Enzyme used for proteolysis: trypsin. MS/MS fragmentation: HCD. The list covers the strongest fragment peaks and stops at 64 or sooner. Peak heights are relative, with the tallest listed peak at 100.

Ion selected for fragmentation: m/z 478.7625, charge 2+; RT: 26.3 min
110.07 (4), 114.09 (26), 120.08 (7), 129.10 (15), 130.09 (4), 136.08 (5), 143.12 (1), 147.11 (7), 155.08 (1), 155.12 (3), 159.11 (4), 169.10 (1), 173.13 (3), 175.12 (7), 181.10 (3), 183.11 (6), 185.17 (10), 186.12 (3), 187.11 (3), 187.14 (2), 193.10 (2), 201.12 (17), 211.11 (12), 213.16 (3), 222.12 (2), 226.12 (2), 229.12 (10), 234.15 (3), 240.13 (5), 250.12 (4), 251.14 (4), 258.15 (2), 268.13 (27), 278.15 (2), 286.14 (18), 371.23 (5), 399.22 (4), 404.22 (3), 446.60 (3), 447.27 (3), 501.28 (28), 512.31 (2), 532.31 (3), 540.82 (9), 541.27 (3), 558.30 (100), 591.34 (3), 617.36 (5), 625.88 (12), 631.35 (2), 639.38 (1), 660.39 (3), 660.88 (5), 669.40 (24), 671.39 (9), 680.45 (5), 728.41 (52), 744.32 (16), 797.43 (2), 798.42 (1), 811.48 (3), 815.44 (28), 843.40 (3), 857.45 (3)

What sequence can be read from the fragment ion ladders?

Precursor record: m/z 478.7625 | charge 2+ | neutral mass 955.510 Da.

y series, read from the C-terminus, starting from water plus a proton (19.018):
y1 175.12: +156.10 = R
y? 404.22: +229.10 = a gap (could be Q + T, in either order)
y? 501.28: +97.06 = P
y? 558.30: +57.02 = G
y? 671.39: +113.09 = L/I
y? 728.41: +57.02 = G
y? 815.44: +87.03 = S
Last y ion to MH+: 141.08 = V with the terminal +42.01

Starting from a proton (1.007), the b series reads from the N-terminus:
b2 229.12: +228.11 = a gap (could be D + L/I, or E + V, or M + P, in either order)
b3 286.14: +57.02 = G
b4 399.22: +113.08 = L/I

The steps fix (ac)-VSGLGP[gap 229.10]R, where a mass stands for residues that they leave open. Read L as L or I.

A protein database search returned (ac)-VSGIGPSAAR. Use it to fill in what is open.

The gap of 229.10 is SAA, calculated 229.106.
Calculated mass 955.509 Da; observed 955.510 Da.

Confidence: 99%
Marked peaks:
558.30 y6
728.41 y8
815.44 y9
501.28 y5
268.13 b3-H2O
114.09 a1
286.14 b3
201.12 a2
211.11 b2-H2O
229.12 b2
671.39 y7
175.12 y1
371.23 a4
251.14 y5^2
399.22 b4
404.22 y4
541.27 y6-NH3
797.43 y9-H2O
258.15 a3
155.08 GP internal